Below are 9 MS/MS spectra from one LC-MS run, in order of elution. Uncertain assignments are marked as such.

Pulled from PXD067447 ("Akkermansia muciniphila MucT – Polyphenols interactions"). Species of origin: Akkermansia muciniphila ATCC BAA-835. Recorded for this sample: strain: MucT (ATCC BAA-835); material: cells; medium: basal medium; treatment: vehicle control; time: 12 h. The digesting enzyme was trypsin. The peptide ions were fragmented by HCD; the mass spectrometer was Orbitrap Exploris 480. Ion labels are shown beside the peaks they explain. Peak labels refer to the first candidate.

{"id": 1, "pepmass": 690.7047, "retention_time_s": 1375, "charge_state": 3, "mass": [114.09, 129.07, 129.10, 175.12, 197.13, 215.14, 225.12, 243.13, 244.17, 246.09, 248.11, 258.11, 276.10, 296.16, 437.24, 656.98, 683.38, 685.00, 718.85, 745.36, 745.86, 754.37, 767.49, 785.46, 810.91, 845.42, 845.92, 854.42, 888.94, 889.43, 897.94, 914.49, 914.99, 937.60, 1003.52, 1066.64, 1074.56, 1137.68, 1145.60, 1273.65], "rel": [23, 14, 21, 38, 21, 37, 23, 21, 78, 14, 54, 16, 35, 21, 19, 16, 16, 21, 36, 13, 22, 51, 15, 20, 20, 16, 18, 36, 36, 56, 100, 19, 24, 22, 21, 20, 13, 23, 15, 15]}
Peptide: unidentified

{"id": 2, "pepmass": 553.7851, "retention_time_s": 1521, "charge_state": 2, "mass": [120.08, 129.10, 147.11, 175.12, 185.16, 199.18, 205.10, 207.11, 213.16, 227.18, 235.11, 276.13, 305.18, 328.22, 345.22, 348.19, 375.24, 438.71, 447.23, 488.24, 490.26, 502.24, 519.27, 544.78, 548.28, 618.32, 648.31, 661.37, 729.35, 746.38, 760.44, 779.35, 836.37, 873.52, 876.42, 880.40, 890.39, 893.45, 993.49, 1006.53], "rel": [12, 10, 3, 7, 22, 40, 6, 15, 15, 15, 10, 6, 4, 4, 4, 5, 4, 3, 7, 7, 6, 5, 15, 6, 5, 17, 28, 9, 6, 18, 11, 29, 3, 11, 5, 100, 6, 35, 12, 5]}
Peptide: unassigned

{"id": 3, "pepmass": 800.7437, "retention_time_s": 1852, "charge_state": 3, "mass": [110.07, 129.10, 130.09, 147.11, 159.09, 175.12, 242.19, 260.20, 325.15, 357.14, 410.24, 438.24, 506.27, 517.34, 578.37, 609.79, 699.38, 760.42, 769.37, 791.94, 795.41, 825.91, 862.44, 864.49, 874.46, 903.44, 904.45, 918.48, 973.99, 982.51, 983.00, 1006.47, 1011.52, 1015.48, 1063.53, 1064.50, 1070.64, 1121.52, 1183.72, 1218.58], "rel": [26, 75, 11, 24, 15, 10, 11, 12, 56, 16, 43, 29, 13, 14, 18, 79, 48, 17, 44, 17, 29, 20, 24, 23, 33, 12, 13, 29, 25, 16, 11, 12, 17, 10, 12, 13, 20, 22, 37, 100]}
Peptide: unassigned

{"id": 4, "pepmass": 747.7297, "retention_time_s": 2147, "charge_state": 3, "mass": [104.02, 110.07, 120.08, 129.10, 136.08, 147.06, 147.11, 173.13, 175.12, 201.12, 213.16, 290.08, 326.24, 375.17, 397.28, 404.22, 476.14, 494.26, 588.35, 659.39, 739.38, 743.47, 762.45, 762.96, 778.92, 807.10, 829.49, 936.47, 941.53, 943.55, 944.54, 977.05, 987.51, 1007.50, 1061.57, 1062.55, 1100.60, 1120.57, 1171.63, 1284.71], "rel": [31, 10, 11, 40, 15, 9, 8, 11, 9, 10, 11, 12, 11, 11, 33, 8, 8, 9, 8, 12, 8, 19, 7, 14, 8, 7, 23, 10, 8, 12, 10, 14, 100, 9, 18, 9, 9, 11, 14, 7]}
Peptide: unidentified

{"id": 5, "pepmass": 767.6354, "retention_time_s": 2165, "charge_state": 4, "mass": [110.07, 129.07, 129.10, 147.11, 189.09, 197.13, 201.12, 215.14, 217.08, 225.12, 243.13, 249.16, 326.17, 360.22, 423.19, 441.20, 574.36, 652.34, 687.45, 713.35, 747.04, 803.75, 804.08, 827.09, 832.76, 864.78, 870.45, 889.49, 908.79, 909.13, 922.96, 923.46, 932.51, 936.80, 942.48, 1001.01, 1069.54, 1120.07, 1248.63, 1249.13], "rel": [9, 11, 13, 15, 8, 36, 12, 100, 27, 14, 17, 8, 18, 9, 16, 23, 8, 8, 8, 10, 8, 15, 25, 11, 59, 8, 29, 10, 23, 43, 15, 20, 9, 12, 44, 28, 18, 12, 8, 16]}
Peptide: no peptide assigned

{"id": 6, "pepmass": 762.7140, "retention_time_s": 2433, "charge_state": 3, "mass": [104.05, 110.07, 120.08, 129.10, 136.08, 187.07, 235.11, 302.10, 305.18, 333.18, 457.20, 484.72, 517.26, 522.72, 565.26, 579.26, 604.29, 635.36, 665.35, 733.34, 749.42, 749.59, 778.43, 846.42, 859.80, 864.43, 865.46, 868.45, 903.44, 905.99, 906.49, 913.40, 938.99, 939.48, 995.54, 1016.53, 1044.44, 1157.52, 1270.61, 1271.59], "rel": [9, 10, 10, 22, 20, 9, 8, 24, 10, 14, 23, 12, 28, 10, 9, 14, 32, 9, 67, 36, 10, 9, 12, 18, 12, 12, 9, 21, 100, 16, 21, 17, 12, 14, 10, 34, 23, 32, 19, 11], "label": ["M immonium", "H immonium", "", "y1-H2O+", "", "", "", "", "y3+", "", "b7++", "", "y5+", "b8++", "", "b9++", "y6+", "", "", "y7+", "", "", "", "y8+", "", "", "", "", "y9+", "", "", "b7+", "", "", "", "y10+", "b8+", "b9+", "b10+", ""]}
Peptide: NKWM(ox)AEHMLLLGIESPDGTK
Match confidence: 0.98
PTMs: oxidation on M4
Formula: C100H160N26O31S2
Explained intensity: 56%
Species: Akkermansia muciniphila

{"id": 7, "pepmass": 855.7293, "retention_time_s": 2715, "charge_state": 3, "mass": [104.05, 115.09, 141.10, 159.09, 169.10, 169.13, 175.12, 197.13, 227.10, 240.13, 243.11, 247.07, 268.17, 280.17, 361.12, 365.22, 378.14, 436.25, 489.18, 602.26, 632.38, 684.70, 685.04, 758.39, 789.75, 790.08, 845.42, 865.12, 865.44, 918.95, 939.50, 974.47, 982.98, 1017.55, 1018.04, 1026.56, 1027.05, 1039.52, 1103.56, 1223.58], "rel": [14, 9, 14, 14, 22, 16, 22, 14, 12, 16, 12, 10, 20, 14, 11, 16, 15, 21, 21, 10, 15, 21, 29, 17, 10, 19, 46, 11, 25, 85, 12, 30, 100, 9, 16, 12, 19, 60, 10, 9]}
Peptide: unknown

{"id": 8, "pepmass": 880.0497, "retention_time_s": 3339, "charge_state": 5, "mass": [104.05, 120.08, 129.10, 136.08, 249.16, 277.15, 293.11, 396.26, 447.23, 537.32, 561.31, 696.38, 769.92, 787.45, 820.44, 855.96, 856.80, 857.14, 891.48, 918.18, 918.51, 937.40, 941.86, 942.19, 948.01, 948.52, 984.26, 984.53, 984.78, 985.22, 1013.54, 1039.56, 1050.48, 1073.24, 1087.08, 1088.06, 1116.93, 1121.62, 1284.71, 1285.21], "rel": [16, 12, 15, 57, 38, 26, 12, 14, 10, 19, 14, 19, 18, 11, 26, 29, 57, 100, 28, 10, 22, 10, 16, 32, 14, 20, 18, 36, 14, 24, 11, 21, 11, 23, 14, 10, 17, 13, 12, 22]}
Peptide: none found

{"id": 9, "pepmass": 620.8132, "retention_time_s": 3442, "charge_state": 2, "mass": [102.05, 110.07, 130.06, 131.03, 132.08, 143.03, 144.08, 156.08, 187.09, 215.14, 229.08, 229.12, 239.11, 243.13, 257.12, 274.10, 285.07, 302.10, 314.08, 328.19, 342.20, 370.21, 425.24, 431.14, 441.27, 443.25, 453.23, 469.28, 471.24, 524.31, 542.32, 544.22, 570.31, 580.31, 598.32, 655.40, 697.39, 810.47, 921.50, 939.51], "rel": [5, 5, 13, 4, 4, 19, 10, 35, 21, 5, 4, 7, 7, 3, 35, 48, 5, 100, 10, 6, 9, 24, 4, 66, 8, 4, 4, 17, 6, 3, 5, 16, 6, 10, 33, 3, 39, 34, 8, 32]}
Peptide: no peptide assigned